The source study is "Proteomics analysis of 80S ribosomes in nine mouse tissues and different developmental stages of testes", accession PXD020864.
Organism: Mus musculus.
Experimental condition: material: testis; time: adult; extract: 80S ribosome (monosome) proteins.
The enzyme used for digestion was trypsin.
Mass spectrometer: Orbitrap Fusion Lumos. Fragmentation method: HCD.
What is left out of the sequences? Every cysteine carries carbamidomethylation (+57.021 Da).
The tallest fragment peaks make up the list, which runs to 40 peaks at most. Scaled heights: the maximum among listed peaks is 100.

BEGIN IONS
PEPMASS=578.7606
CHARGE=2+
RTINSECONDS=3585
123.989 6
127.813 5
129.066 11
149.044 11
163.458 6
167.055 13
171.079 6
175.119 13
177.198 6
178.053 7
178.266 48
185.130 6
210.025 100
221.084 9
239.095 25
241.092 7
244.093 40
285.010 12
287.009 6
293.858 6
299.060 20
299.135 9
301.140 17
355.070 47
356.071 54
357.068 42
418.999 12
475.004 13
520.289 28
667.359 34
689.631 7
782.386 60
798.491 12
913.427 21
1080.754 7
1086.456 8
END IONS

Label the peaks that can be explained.
* 175.119 = y1
* 520.289 = y4
* 667.359 = y5
* 782.386 = y6
* 913.427 = y7
* 129.066 = b2
* 244.093 = b3

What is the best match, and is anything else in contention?
AGDMDFTMIR 0.99

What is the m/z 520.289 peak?
m/z: 520.289 | Ion: y4 | Description: the last 4 residues (TMIR), charge 1+

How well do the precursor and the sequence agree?
From the calculated m/z, 578.7599, an error of +1.2 ppm follows.

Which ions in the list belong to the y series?
y1, y4, y5, y6 and y7.

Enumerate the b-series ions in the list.
b2 and b3.